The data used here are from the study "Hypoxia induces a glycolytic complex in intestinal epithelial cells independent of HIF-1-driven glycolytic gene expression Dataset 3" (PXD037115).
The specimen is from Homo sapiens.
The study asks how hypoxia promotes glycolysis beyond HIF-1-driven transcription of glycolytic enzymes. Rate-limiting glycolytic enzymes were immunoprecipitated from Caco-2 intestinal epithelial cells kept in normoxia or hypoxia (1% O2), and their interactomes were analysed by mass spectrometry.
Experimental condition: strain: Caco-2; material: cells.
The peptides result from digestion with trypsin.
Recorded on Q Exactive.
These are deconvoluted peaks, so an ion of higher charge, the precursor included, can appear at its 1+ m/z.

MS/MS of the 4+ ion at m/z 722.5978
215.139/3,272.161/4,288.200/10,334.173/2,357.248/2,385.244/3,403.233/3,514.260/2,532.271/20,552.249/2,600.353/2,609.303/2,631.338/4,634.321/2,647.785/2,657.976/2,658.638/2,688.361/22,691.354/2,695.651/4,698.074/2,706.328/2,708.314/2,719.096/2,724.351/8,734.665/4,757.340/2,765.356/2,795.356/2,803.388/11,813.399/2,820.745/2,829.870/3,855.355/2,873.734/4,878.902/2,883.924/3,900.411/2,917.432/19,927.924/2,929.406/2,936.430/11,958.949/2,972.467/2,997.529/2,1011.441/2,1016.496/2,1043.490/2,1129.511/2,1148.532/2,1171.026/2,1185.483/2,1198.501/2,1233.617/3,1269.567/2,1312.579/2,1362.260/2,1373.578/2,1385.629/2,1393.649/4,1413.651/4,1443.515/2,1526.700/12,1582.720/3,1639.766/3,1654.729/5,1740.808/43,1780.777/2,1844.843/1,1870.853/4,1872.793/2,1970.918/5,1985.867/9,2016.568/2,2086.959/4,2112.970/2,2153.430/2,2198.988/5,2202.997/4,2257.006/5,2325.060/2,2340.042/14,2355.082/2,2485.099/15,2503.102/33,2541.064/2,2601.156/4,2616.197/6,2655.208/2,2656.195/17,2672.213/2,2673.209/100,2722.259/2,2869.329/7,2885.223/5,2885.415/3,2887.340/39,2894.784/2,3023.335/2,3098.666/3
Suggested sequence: unknown
Neutral mass: 2886.362 Da